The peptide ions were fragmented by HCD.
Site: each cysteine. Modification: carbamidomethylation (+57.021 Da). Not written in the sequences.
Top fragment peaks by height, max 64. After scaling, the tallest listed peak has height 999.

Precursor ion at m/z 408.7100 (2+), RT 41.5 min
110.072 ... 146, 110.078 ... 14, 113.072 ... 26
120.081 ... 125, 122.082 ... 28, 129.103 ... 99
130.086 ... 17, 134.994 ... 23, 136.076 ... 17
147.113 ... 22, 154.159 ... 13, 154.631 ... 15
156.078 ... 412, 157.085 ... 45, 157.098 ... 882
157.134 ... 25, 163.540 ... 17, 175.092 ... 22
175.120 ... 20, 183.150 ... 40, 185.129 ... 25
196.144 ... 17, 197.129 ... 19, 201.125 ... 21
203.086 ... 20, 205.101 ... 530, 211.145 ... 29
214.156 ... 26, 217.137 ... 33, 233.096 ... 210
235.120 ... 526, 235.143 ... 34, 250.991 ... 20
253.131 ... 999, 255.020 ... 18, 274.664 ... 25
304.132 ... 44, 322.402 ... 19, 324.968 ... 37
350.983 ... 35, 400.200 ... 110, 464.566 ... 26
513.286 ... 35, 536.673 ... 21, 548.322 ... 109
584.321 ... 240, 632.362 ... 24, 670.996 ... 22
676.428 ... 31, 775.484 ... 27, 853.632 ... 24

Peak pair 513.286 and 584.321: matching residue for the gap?
Gap: 71.035 | Match: alanine (A) | Residue mass: 71.037

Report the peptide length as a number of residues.
Its length is 7 residues.

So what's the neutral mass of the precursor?
Mass (neutral) 815.405 Da, computed as (m/z − 1.00728) × 2.

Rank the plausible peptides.
1. TMALFPH: strong

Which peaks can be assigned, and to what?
[(156.078, "y1"), (253.131, "y2"), (400.200, "y3"), (513.286, "y4"), (584.321, "y5"), (233.096, "b2"), (304.132, "b3"), (235.120, "y2-H2O"), (205.101, "a2"), (157.134, "internal AL-CO"), (175.092, "internal MA-CO"), (185.129, "internal AL"), (203.086, "internal MA"), (110.072, "imm(H)"), (120.081, "imm(F)")]